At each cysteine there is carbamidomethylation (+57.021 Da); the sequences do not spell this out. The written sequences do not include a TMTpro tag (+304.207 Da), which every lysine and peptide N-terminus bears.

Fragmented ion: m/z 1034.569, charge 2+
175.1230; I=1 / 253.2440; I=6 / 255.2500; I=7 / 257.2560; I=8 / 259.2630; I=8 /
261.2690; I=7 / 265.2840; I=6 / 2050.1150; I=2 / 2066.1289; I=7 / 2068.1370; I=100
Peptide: QIEINTISASFGGLASR
Assignment confidence: 0.60
Could also be: another sequence or form - 0.40
Measured neutral mass: 2067.123 Da
Labelled peaks:
2068.1370	p

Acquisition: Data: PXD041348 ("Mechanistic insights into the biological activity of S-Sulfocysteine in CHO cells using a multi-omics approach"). Origin (species): Cricetulus griseus. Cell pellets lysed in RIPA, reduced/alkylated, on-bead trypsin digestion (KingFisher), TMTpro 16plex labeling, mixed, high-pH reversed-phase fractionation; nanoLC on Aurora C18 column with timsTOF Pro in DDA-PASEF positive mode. The sample: run type: fraction series; strain: CHO-K1 GS; material: cells; extract: tryptic peptides, high pH reversed-phase fraction; fraction: fraction 4. Proteins were cut into peptides with trypsin. Note that the instrument was timsTOF Pro.